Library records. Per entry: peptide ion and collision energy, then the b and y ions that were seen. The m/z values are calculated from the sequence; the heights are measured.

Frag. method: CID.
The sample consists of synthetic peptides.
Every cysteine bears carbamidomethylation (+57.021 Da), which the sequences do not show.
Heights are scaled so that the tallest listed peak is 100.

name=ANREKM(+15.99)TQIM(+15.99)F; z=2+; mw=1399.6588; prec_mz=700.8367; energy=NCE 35
Product m/z	I(rel)	label
618.297	100	b10²⁺
1088.552	88	b9
544.779	75	b9²⁺
975.468	50	b8
313.122	38	y2
554.264	38	y4
599.326	38	b5
426.206	25	y3
471.231	25	b4
746.361	25	b6
530.246	12	y8²⁺
655.312	12	y5

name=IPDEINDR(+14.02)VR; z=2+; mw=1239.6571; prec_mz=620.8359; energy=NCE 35
Product m/z	I(rel)	label
458.254	100	y7²⁺
515.767	54	y8²⁺
444.304	34	y3
797.368	32	b7
564.294	25	y9²⁺
393.733	12	y6²⁺
455.214	6	b4
1066.553	6	b9
274.187	4	y2
533.780	4	b9²⁺
568.298	3	b5
559.331	2	y4
786.458	2	y6
967.484	2	b8
326.171	1	b3
1030.528	1	y8

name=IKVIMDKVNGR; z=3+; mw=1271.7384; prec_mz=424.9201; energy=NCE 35
Product m/z	I(rel)	label
516.287	100	y9²⁺
466.753	17	y8²⁺
410.211	15	y7²⁺
580.334	14	y10²⁺
242.186	10	b2
445.252	7	y4
346.183	6	y3
341.255	5	b3
287.177	4	y5²⁺
585.379	4	b5
819.414	4	y7
175.119	3	y1
464.288	3	b8²⁺
573.347	3	y5
344.690	2	y6²⁺
454.339	2	b4
521.310	2	b9²⁺
688.374	2	y6
700.406	2	b6
414.754	1	b7²⁺
549.821	1	b10²⁺

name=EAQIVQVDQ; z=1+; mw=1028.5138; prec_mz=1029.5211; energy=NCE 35
Product m/z	I(rel)	label
768.425	100	b7
883.452	34	b8
669.357	27	b6
541.298	21	b5
489.230	17	y4
588.299	13	y5
829.441	9	y7
442.230	8	b4
701.383	5	y6
329.146	3	b3
900.479	3	y8
361.172	1	y3

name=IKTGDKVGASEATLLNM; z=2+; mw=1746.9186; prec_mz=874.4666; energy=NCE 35
Product m/z	I(rel)	label
742.446	100	b7
799.467	91	b8
686.378	46	b14²⁺
791.397	39	y7
1371.748	30	b14
1157.616	22	b12
1233.651	21	y12
1258.664	21	b13
1086.579	20	b11
1484.832	19	b15
1506.747	17	y15
629.836	16	b13²⁺
643.377	14	b6
515.282	13	b5
957.536	11	b10
817.925	10	y16²⁺
753.877	8	y15²⁺
1006.487	7	y10
579.312	6	b12²⁺
662.354	6	y6
377.185	5	y3
1105.556	5	y11
1405.699	5	y14
264.101	4	y2
490.269	4	y4
591.317	4	y5
343.234	3	b3
674.842	3	y13²⁺
703.353	3	y14²⁺
400.255	2	b4
543.793	2	b11²⁺
949.466	2	y9
1348.678	2	y13
435.756	1	b9²⁺
479.272	1	b10²⁺

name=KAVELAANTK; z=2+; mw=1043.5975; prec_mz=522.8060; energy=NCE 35
Product m/z	I(rel)	label
916.510	100	y9
845.473	72	y8
504.278	49	y5
746.404	49	y7
617.362	40	y6
433.241	16	y4
898.499	14	b9
612.372	13	b6
541.334	10	b5
683.409	10	b7
362.203	7	y3
428.250	7	b4
797.452	7	b8
200.139	6	b2
299.208	6	b3
248.160	5	y2
449.753	5	b9²⁺
458.759	4	y9²⁺
342.208	3	b7²⁺
423.240	3	y8²⁺
373.706	2	y7²⁺
271.171	1	b5²⁺

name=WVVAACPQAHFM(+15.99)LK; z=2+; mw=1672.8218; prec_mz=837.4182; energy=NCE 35
Product m/z	I(rel)	label
987.508	100	y8
694.844	70	y12²⁺
1147.539	65	y9
1218.576	38	y10
1289.613	30	y11
645.310	29	y11²⁺
687.328	17	b6
691.360	17	y5
1120.536	15	b10
527.298	14	b5
554.301	14	y4
1388.681	14	y12
286.155	12	b2
762.397	12	y6
385.223	11	b3
456.261	8	b4
609.792	8	y10²⁺
744.379	8	y13²⁺
1267.604	8	b11
1414.640	8	b12
407.232	6	y3
574.273	6	y9²⁺
707.823	6	b12²⁺
764.365	6	b13²⁺
983.477	6	b9
912.440	5	b8
494.258	3	y8²⁺
560.771	3	b10²⁺
784.381	3	b7
1527.724	3	b13
890.455	2	y7

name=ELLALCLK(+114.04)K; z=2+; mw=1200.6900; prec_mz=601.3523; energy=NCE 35
Product m/z	I(rel)	label
662.365	100	y4
775.449	81	y5
846.487	66	y6
480.289	41	y7²⁺
959.571	26	y7
502.335	24	y3
243.134	18	b2
389.251	18	y2
427.255	18	b4
1055.592	17	b8
356.218	14	b3
540.339	13	b5
423.747	9	y6²⁺
536.831	8	y8²⁺
700.370	8	b6
813.454	6	b7
388.228	4	y5²⁺